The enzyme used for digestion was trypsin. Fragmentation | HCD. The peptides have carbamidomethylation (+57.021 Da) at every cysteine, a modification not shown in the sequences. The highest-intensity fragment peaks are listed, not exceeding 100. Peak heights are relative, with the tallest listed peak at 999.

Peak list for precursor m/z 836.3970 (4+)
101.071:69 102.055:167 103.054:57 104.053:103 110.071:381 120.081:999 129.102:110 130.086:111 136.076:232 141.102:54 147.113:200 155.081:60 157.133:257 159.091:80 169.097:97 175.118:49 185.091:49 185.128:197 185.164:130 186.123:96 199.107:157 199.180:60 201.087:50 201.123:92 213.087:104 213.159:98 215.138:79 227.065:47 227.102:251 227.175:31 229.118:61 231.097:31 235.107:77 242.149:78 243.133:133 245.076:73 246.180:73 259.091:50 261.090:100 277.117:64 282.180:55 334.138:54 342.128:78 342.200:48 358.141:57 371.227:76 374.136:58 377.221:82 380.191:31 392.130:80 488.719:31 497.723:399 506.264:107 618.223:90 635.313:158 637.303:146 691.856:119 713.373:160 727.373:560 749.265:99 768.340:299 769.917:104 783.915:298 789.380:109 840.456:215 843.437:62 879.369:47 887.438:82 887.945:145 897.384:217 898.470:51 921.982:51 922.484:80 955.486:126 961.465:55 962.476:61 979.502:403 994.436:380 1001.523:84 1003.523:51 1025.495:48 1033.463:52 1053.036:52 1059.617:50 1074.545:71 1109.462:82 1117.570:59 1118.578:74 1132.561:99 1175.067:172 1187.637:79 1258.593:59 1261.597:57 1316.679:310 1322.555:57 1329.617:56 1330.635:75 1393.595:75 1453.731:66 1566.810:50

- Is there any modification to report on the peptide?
  No modifications to list.

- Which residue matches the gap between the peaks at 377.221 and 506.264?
  Between the peaks lies a gap of 129.043, matching glutamate (E), for which the residue mass is 129.043.

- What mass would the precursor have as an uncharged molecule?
  3341.559 Da; that is (m/z − 1.00728) times 4.

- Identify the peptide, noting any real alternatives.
  1) ALGFVSDRDILEHIIYDFEDPEMMEMVK, 99%

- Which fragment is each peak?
  102.06 (E immonium), 104.05 (M immonium), 110.07 (H immonium), 120.08 (F immonium), 129.10 (y1-H2O), 130.09 (y1-NH3), 136.08 (Y immonium), 147.11 (y1), 157.13 (a2), 185.09 (int. DP-CO), 185.13 (b2), 199.11 (int. PE-CO), 199.18 (int. IL-CO), 201.12 (int. DI-CO), 213.09 (int. DP), 215.14 (int. LE-CO), 227.07 (int. ED-H2O), 227.10 (int. PE), 227.18 (int. IL), 229.12 (int. DI), 242.15 (b3), 243.13 (int. LE), 245.08 (int. ED), 246.18 (y2), 261.09 (int. EM), 277.12 (int. FE), 342.13 (int. EDP), 342.20 (int. DIL), 358.14 (int. PEM), 377.22 (y3), 380.19 (int. LEH), 392.13 (int. EMM), 488.72 (y8-H2O 2+), 497.72 (y8 2+), 506.26 (y4), 618.22 (int. PEMME), 637.30 (y5), 727.37 (b13 2+), 749.27 (int. PEMMEM), 768.34 (y6), 783.92 (b14 2+), 840.46 (b15 2+), 879.37 (y7-H2O), 897.38 (y7), 921.98 (b16 2+), 922.48 (b16 2+ isotope), 961.47 (b9), 962.48 (b9 isotope), 979.50 (b17 2+), 994.44 (y8), 1053.04 (b18 2+), 1074.55 (b10), 1109.46 (y9), 1175.07 (b20 2+), 1187.64 (b11), 1316.68 (b12), 1453.73 (b13), 1566.81 (b14)

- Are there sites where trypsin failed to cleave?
  Cleavage did not occur after R8; the total is 1.